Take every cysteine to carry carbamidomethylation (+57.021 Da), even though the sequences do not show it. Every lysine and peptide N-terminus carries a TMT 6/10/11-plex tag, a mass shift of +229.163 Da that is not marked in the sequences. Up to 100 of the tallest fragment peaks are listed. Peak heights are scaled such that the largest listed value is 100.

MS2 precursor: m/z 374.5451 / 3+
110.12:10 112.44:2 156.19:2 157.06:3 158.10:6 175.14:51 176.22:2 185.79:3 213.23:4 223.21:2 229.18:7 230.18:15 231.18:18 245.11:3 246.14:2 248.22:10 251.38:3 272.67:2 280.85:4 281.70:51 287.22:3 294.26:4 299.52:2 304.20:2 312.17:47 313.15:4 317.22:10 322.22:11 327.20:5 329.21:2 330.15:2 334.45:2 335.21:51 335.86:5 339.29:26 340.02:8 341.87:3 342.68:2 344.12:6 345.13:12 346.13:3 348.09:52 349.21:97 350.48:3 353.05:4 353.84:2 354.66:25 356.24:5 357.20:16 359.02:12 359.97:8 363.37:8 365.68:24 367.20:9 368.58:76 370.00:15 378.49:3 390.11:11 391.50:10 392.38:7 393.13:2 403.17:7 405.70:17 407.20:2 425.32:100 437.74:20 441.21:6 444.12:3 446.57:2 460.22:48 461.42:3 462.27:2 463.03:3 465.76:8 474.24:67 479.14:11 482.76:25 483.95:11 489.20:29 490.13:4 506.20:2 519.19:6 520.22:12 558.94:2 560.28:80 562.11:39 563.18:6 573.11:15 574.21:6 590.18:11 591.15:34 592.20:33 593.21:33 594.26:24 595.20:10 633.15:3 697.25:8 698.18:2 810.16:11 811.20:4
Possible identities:
- CVAHLHR, very high, 99%
Chemical formula: C45[13C]4H81N16[15N]O11S | Mass error: +0.7 ppm | Bonds covered: 6 of 6 | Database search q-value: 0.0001 | From protein: SAFB-like transcription modulator (Sltm, Q8CH25) | Neutral mass: 1120.613 Da | Order not shown by the fragments: none
Interpreted peaks: 175.14 (y1), 312.17 (y2), 425.32 (y3), 281.70 (y4^2), 317.22 (y5^2), 367.20 (y6^2), 390.11 (b1), 489.20 (b2), 560.28 (b3), 697.25 (b4), 349.21 (b4^2), 405.70 (b5^2), 474.24 (b6^2), 158.10 (y1-17), 407.20 (y3-18), 368.58 (prec-18^3), 110.12 (imm(H)), 490.13 (b2 isotope), 698.18 (b4 isotope)

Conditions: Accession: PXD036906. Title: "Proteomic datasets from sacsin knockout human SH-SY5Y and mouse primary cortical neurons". Material from Mus musculus was analysed. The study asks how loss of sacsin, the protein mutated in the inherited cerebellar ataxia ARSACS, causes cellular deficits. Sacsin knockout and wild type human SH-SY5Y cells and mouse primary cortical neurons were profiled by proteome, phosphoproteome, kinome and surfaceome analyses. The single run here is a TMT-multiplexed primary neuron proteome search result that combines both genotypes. The digesting enzyme was trypsin. Fragmentation: CID. Fragment masses are of low resolution, good to about 0.5 m/z.